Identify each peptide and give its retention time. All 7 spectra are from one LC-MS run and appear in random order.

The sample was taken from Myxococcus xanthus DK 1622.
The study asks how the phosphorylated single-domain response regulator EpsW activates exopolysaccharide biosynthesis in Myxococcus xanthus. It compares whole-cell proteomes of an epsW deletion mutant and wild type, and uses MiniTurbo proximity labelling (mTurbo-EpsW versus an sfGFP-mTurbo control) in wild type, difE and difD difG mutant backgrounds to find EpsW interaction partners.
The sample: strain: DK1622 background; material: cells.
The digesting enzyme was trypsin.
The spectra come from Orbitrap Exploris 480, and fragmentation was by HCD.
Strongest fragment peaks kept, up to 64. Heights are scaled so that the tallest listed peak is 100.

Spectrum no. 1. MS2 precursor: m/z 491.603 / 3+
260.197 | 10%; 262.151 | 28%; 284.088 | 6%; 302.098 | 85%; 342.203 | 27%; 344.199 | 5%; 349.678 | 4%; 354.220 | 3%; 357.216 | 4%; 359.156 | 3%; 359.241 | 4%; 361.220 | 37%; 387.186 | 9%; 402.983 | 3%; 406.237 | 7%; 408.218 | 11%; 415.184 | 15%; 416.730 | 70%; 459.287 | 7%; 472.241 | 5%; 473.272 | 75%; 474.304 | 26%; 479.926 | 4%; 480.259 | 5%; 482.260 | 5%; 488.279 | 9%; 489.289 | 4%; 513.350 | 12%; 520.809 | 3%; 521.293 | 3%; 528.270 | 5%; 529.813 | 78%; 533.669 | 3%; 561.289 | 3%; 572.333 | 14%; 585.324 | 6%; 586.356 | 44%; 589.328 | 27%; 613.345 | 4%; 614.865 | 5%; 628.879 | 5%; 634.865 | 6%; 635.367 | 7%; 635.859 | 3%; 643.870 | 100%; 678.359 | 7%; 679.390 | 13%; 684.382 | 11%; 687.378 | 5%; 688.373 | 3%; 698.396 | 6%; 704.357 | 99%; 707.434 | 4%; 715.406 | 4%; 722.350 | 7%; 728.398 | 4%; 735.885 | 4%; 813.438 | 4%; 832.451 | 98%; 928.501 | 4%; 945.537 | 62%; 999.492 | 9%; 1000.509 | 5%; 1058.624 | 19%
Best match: DADIILKDDLVSR
Match probability: 99%
Assigned peaks:
262.151: y2
284.088: b3-H2O
302.098: b3
342.203: DII internal
357.216: LKD internal
359.156: KDD internal
361.220: y3
387.186: a4
408.218: y7-NH3²⁺
415.184: b4
416.730: y7²⁺
472.241: LKDD internal
473.272: y8²⁺
474.304: y4
520.809: y9-H2O²⁺
528.270: b5
529.813: y9²⁺
586.356: y10²⁺
589.328: y5
634.865: y11-H2O²⁺
635.367: y11-H2O²⁺ M+1
643.870: y11²⁺
679.390: y12²⁺
704.357: y6
832.451: y7
945.537: y8
999.492: b9
1058.624: y9
Eluted at 25.2 min

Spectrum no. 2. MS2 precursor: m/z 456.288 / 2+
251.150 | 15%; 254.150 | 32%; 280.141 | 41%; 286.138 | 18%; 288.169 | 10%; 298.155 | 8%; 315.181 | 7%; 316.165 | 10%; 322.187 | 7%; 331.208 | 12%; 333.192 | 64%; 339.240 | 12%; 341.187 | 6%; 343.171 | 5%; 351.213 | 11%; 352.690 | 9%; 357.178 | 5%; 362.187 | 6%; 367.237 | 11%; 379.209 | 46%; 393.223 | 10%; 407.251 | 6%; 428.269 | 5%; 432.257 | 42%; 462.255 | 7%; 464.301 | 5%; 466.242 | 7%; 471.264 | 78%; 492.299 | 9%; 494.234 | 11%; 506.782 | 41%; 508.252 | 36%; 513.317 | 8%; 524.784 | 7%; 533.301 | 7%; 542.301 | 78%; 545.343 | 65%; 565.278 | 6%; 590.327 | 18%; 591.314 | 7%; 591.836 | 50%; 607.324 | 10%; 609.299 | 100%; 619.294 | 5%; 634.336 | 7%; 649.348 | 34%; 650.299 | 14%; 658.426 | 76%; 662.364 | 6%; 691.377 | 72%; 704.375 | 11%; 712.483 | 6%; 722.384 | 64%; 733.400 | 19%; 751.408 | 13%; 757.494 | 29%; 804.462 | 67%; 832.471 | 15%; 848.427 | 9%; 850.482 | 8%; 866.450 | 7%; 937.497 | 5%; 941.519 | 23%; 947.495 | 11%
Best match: GPVLLTGVR
Match probability: 99%
Assigned peaks:
254.150: b3
331.208: y3
339.240: a4
367.237: b4
432.257: y4
545.343: y5
658.426: y6
757.494: y7
Probable second peptide in the scan: ADVAAHITGTVWK/3 at m/z 456.91, with b3 286.138, y2 333.192, b4 357.178, b6 565.278, y5 590.327, y6 691.377, y7 804.462, y8 941.519
Eluted at 22.8 min

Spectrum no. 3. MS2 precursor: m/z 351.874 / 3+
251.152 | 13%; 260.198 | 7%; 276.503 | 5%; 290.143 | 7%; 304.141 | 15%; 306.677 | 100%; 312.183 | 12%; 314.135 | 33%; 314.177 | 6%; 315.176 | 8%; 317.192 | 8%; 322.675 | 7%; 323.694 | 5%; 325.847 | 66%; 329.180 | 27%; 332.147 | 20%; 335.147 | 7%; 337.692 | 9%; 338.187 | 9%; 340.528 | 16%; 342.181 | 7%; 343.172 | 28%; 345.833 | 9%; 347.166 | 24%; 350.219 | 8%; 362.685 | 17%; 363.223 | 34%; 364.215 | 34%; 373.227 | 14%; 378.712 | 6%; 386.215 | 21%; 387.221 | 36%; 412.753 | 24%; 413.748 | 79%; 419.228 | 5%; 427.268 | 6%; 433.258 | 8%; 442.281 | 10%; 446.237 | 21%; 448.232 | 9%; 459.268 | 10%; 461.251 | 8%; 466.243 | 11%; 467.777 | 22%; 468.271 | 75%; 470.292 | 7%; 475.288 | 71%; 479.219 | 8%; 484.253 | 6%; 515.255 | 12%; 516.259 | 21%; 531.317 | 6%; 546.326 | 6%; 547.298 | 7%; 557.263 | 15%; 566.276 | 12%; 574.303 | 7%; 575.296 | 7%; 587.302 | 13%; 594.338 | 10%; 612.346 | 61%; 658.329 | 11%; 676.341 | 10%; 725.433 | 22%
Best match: TQVIHGGTLK
Match probability: 99%
Assigned peaks:
260.198: y2
306.677: y6²⁺
329.180: b3
338.187: b7-H2O²⁺
350.219: VIH internal
363.223: y7²⁺
412.753: y8²⁺
467.777: y9-H2O²⁺
468.271: y9-NH3²⁺
475.288: y5
594.338: y6-H2O
612.346: y6
676.341: b7-NH3
725.433: y7
Eluted at 11.4 min

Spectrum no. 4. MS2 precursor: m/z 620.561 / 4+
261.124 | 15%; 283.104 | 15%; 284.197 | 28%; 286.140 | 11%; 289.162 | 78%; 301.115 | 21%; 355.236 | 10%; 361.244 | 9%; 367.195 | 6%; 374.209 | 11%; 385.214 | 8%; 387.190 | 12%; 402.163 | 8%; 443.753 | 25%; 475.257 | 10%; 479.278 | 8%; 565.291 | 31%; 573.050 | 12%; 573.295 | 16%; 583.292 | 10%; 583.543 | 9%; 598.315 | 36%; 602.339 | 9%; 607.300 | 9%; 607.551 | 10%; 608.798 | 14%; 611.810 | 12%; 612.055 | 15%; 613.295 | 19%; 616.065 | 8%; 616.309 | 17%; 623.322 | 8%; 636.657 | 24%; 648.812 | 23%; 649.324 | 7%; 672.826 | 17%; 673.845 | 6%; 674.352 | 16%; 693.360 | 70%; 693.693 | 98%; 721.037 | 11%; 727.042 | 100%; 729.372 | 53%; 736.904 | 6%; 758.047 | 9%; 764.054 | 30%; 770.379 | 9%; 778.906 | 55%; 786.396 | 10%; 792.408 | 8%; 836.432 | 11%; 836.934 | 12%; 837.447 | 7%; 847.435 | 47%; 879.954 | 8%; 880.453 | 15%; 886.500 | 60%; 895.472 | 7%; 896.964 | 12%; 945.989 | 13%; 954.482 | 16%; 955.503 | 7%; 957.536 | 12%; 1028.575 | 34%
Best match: DGQTGLDVHVLQGERELVEDNR
Match probability: 99%
Assigned peaks:
283.104: b3-H2O
286.140: GLD internal
289.162: y2
301.115: b3
387.190: TGLD internal
402.163: b4
565.291: y14³⁺
598.315: y15³⁺
608.798: y10²⁺
616.309: precursor-NH3⁴⁺
636.657: y16³⁺
672.826: y11²⁺
674.352: y17³⁺
693.360: y18³⁺
693.693: y18³⁺ M+1
727.042: y19³⁺
729.372: y12²⁺
778.906: y13²⁺
847.435: y14²⁺
896.964: y15²⁺
954.482: y16²⁺
Eluted at 24.7 min

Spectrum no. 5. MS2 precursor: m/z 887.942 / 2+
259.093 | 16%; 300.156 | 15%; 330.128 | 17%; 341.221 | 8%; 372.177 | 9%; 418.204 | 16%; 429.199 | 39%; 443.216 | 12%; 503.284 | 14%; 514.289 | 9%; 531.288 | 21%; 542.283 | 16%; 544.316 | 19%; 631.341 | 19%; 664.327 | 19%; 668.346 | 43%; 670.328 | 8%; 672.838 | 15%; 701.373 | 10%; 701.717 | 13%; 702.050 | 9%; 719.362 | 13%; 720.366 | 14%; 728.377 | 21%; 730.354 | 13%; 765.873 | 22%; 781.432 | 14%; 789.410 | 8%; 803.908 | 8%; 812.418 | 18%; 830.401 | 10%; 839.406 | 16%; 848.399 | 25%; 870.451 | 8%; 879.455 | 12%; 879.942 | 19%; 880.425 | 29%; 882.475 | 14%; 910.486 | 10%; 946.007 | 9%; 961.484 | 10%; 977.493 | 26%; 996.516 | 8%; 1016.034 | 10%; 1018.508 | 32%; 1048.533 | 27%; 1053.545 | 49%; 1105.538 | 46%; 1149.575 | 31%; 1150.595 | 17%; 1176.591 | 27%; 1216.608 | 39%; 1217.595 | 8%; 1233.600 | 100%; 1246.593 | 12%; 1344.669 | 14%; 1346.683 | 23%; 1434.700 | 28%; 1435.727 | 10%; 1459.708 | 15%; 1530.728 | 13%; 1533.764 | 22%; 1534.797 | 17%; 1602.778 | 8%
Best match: VAEEIGASGIETDGDIAK
Match probability: 99%
Assigned peaks:
300.156: b3
330.128: AEE internal
372.177: EEI internal
429.199: b4
443.216: AEEI internal
503.284: y5
514.289: a5
542.283: b5
719.362: y7
848.399: y8
961.484: y9
1018.508: y10
1105.538: y11
1233.600: y13
1346.683: y14
Eluted at 21.3 min

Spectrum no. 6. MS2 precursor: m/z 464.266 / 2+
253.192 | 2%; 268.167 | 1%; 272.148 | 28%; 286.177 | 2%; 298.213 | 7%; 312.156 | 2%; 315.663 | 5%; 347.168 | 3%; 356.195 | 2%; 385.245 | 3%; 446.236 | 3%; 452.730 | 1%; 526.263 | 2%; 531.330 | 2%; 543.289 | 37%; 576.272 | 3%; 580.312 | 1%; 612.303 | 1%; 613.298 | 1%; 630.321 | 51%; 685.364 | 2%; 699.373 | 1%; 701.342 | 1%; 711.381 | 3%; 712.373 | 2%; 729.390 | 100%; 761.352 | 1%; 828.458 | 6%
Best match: VVVSPVDGR
Match probability: 99%
Assigned peaks:
268.167: VVS-H2O internal
272.148: y5²⁺
286.177: VVS internal
298.213: b3
312.156: PVD internal
315.663: y6²⁺
347.168: y3
356.195: y7-H2O²⁺
385.245: b4
446.236: y4
526.263: y5-NH3
543.289: y5
613.298: y6-NH3
630.321: y6
711.381: y7-H2O
729.390: y7
828.458: y8
Eluted at 14.7 min

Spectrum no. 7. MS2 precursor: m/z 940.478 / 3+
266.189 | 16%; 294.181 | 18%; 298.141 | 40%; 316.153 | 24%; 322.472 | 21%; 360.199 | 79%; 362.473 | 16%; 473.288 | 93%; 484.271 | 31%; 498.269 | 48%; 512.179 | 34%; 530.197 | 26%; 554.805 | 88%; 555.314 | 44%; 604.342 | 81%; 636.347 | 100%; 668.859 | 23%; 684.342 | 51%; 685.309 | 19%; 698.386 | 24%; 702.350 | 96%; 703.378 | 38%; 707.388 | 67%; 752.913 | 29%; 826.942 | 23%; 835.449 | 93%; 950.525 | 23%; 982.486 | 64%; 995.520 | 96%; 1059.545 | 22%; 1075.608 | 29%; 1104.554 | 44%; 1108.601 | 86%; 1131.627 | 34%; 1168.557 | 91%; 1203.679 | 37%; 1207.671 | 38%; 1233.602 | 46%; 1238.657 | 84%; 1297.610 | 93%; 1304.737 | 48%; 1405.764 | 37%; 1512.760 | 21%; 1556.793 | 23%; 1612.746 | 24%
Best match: TPALATM[+15.9949]PPVLVESVEWM[+15.9949]QAYLNAR
Match probability: 98%
Assigned peaks:
294.181: PPV internal
298.141: VES-H2O internal
316.153: VES internal
360.199: y3
473.288: y4
555.314: b6
636.347: y5
684.342: b7-H2O
702.350: b7
707.388: y6
835.449: y7
982.486: y8
995.520: b10
1059.545: y18²⁺
1104.554: y9-CH4SO
1108.601: b11
1168.557: y9
1207.671: b12
1233.602: y10-CH4SO
1297.610: y10
1405.764: b14-H2O
1612.746: y13
Eluted at 38.8 min